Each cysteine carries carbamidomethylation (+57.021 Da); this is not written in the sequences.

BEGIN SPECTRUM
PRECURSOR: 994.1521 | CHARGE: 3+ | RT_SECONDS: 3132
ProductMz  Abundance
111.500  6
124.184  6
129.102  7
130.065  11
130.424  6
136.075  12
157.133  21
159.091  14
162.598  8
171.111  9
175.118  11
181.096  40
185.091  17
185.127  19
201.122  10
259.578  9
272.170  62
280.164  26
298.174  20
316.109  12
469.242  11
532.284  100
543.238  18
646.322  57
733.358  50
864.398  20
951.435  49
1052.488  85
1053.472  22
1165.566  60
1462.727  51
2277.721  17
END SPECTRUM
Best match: AITTSQDLQWM[+15.9949]VQPTVITSMSNPYPR 0.90
Chemical formula: C130H206N34O42S2
Theoretical neutral mass: 2979.4470 Da
Explained intensity: 77%
Bonds covered: 11 of 25
Protein's organism: Homo sapiens
Neutral mass: 2979.434 Da
Peak annotations:
| m/z | ion |
|---|---|
| 175.118 | y(1) +R |
| 272.170 | y(2) +P |
| 532.284 | y(4) +PY |
| 646.322 | y(5) +N |
| 733.358 | y(6) +S |
| 864.398 | y(7) +M |
| 951.435 | y(8) +S |
| 1052.488 | y(9) +T |
| 1165.566 | y(10) +I |
| 1462.727 | y(13) +PTV |
| 185.127 | b(2) +AI |
| 157.133 | a(2) |
| 201.122 | TV internal |
| 280.164 | PTV-18 internal |
| 298.174 | PTV internal |
| 136.075 | immonium Y |
| 159.091 | immonium W |

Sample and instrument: The biological source of the sample is Homo sapiens. Fragment ions were generated by HCD.